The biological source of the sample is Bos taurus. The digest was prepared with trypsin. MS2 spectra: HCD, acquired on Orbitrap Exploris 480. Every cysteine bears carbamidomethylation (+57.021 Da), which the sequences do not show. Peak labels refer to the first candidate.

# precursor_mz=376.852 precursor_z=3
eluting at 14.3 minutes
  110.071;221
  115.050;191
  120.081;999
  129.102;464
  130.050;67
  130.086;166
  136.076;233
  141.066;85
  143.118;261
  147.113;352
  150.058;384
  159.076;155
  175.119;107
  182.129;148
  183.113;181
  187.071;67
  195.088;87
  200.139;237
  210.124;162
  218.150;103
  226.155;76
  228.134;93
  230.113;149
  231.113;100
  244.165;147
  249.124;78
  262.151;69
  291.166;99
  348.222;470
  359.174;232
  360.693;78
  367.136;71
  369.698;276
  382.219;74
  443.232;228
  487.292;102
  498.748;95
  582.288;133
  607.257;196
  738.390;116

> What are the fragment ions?
m/z 147.11: y1
m/z 244.17: y2
m/z 487.29: y4
m/z 738.39: y7
m/z 369.70: y7^2+
m/z 443.23: y8^2+
m/z 115.05: b2
m/z 129.10: y1-H2O
m/z 130.09: y1-NH3
m/z 226.16: y2-H2O
m/z 360.69: y7-H2O^2+
m/z 498.75: y9-H2O^2+
m/z 367.14: GGHD internal
m/z 110.07: immonium H
m/z 120.08: immonium F

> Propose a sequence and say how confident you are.
GGEFGGHDKPK 99%

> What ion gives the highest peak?
The peak at m/z 120.081 is assigned to immonium F, which represents the immonium ion of phenylalanine.

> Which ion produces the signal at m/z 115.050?
What appears at m/z 115.050 is b2, namely the first 2 residues (GG), charge 1+.